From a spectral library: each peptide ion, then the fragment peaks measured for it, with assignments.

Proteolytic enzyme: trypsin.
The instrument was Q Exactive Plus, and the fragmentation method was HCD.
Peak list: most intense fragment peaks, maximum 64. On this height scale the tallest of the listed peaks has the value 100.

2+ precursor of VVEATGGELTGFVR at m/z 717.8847
101.071 11
102.055 14 imm E
116.070 8
120.081 46 imm F
129.102 45
130.086 15
136.076 36
143.118 9
147.113 25
157.133 13
169.097 9
169.133 8
171.113 12
171.149 100 a2
173.092 13 internal AT
173.128 10
175.119 42 y1
183.113 11
185.128 22
185.165 12
187.072 8 internal GE
187.107 11
187.144 8 internal LT-CO
197.128 20 internal LT-H2O
199.108 11
199.144 78 b2
199.180 9
201.087 14 internal EA
201.123 26 internal VE-CO
213.159 10
215.139 19 internal LT
217.081 10
227.175 12
228.133 13
229.118 26 internal VE
240.134 8
242.150 8
243.135 11 internal EL
248.161 9
274.188 8 y2
284.124 12
300.156 14 internal VEA
314.172 9
328.186 32 b3
329.184 9
383.192 12
399.224 10 b4
478.278 20 y4
579.325 27 y5
679.344 8
692.409 32 y6
776.432 13
821.454 14 y7
878.472 30 y8
908.439 11
916.488 14
935.493 91 y9
1036.541 70 y10
1089.564 8 y11-H2O
1107.578 45 y11
1208.586 8
1218.619 12 y12-H2O
1219.605 9 y12-NH3
1236.620 54 y12
Confidence in the match: 99%

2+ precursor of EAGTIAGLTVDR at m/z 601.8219
84.045 3 imm E-H2O
84.081 2
86.097 28 imm L/I
97.676 2
102.055 5 a1
120.081 4
129.102 4
131.081 13 internal GT-CO
136.076 3
141.066 5 internal GT-H2O
147.113 2
155.081 7
157.133 9 internal IA-CO
158.093 2 y1-NH3
159.077 5 internal GT
169.133 2
173.092 17 a2
173.129 2
175.119 29 y1
183.076 13 b2-H2O
185.128 8 internal IA
187.143 4 internal TI-CO
201.087 10 b2
212.102 9
215.138 4 internal TI
226.154 4
230.114 3 a3
240.098 2 b3-H2O
243.135 2
254.149 5 internal GTI-H2O
258.109 3 b3
272.159 3 internal GTI
273.119 3 y2-NH3
290.145 7 y2
295.139 3
297.190 3
313.150 6
314.135 3
323.134 31
325.187 5
341.145 35 b4-H2O
343.196 3 internal AGTI
359.155 7 b4
389.212 4 y3
408.223 14
409.219 3
426.235 7
436.218 9
444.247 2
454.229 10 b5-H2O
490.261 14 y4
525.267 4 b6-H2O
582.291 2 b7-H2O
660.366 70 y6
713.395 2
714.382 2 y7-NH3
731.403 100 y7
817.436 3
844.487 33 y8
945.532 5 y9
946.507 2
1002.557 17 y10
1017.525 4
1018.515 2
Confidence in the match: 99%

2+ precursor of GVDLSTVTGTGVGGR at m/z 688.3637
102.055 5
120.081 12
127.086 21
129.102 46 a2
136.075 19
143.118 78
147.112 10
157.097 26 b2
169.096 5
171.112 6
173.128 10 internal LS-CO
175.119 23 y1
185.164 5
187.144 7
197.128 7
201.123 26 internal LS
211.180 8
215.138 12
223.107 5
226.118 6
229.117 11 internal DL
230.112 5
244.128 5 a3
256.201 76
272.123 68 b3
284.196 18
286.137 5
289.161 11 y3
298.140 5 internal DLS-H2O
312.191 24
316.149 6 internal DLS
351.204 6
357.212 13 a4
359.157 6
385.208 9 b4
413.240 8
425.164 6
445.252 14 y5
472.237 6 b5
537.262 6
546.300 11 y6
555.275 5 b6-H2O
603.320 45 y7
644.386 12
676.376 8
686.363 5 y8-H2O
704.367 100 y8
733.397 29
772.358 7
803.435 44 y9
862.439 11
904.482 49 y10
955.491 19
957.437 8
963.487 33
973.506 6 y11-H2O
991.514 65 y11
1014.459 23
1074.519 9
1092.529 53
1104.604 5 y12
1127.544 5
1205.611 12
1219.616 6 y13
Confidence in the match: 99%